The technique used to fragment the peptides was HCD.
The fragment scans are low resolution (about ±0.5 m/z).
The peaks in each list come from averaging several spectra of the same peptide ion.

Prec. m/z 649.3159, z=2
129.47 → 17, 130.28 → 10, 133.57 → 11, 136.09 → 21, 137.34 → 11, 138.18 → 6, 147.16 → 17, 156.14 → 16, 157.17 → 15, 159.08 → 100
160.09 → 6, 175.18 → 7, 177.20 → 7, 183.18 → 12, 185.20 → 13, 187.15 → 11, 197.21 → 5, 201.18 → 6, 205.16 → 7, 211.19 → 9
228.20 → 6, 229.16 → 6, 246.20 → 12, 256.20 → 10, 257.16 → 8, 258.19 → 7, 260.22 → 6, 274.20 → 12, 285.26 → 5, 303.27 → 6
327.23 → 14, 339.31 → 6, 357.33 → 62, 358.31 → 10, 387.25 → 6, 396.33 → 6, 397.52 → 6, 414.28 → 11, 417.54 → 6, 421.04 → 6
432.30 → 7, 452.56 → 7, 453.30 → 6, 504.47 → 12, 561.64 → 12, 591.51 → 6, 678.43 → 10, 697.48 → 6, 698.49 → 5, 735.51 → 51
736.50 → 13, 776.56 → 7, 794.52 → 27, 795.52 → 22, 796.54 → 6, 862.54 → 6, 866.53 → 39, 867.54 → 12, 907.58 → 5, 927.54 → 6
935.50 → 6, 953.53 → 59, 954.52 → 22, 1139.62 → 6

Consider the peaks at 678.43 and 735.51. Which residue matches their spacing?
The spacing comes out at 57.08. That corresponds to glycine (G), residue mass 57.02.

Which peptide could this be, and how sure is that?
ASWSMGSSFPLK
Posterior probability: 0.99

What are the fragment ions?
147.16 -> y1 | 260.22 -> y2 | 327.23 -> b3-18 | 339.31 -> y3-18 | 357.33 -> y3 | 358.31 -> y3 13C | 414.28 -> b4-18 | 432.30 -> b4 | 504.47 -> y4 | 591.51 -> y5 | 678.43 -> y6 | 735.51 -> y7 | 736.50 -> y7 13C | 794.52 -> b8 | 866.53 -> y8 | 867.54 -> y8 13C | 935.50 -> y9-18 | 953.53 -> y9 | 954.52 -> y9 13C | 1139.62 -> y10

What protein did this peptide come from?
Anamorsin homolog (B6TB21), residues 133 to 144.

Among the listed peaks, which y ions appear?
y1, y2, y3, y4, y5, y6, y7, y8, y9 and y10.

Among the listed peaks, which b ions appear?
b4 and b8.

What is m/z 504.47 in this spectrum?
The peak at m/z 504.47 is y4: the last 4 residues (FPLK), charge 1+.